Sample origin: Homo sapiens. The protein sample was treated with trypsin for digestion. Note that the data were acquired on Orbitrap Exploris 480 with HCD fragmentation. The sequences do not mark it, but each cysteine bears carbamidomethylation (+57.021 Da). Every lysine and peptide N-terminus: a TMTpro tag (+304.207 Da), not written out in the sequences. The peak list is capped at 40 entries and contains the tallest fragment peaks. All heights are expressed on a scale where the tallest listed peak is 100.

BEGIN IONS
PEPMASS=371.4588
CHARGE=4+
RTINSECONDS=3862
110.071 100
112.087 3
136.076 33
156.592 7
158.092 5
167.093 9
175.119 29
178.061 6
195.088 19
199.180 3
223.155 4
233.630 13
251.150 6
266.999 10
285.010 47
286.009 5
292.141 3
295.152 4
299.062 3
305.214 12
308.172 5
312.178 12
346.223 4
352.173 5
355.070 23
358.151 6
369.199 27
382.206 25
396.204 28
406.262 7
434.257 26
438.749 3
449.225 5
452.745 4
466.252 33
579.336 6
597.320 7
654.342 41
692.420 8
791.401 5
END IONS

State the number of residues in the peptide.
The peptide is 10 residues long.

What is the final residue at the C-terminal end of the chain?
R (arginine).

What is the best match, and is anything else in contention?
EYGHLLPGHR - high

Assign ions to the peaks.
| m/z | ion |
|---|---|
| 175.119 | y1 |
| 312.178 | y2 |
| 156.592 | y2 2+ |
| 369.199 | y3 |
| 466.252 | y4 |
| 233.630 | y4 2+ |
| 579.336 | y5 |
| 692.420 | y6 |
| 434.257 | b1 |
| 597.320 | b2 |
| 654.342 | b3 |
| 791.401 | b4 |
| 396.204 | b4 2+ |
| 452.745 | b5 2+ |
| 158.092 | y1-NH3 |
| 295.152 | y2-NH3 |
| 352.173 | y3-NH3 |
| 449.225 | y4-NH3 |
| 406.262 | a1 |
| 167.093 | int GH-CO |
| 195.088 | int GH |
| 223.155 | int HL-CO |
| 251.150 | int HL |
| 292.141 | int PGH |
| 308.172 | int GHL |
| 358.151 | int YGH |
| 110.071 | immonium H |
| 112.087 | immonium R-NH3 |
| 136.076 | immonium Y |
| 305.214 | tag ion |

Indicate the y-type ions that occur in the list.
y1, y2, y3, y4, y5 and y6.